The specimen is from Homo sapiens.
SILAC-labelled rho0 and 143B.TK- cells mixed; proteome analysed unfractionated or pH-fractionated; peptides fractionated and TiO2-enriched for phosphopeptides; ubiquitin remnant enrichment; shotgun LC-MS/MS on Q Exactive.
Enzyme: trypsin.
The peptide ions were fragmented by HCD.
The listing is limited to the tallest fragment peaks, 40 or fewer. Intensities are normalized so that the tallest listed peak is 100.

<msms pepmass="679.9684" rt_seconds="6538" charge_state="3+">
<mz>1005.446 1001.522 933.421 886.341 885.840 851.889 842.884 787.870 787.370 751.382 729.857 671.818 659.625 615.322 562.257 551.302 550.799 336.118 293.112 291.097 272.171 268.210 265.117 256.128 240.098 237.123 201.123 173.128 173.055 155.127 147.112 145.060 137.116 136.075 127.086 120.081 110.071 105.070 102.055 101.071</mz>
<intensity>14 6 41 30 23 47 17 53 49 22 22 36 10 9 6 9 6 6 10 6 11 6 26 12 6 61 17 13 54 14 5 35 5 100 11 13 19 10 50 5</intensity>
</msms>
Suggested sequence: [Carbamyl]-EYEDNDEVHIEVHNPR 0.99
Modifications: carbamylation on the N-terminus | Chemical formula: C85H124N26O33 | Error: +0.5 ppm | Matched intensity: 65% | Source protein: Cleavage and polyadenylation specificity factor subunit 3 (CPSF3, Q9UKF6) | Protein positions: 434-449 | Protein's organism: Homo sapiens | Order not shown by the fragments: N5-D6, H9-I10, E11-N14, P15-R16
Peak assignments:
272.171	y2
751.382	y6
1001.522	y8
550.799	y9++
615.322	y10++
729.857	y12++
787.370	y13++
851.889	y14++
933.421	y15++
173.055	b1
336.118	b2
842.884	y14-H2O++
145.060	a1
265.117	YE-CO internal
293.112	YE internal
102.055	E immonium
110.071	H immonium
136.075	Y immonium
787.870	y13++ M+1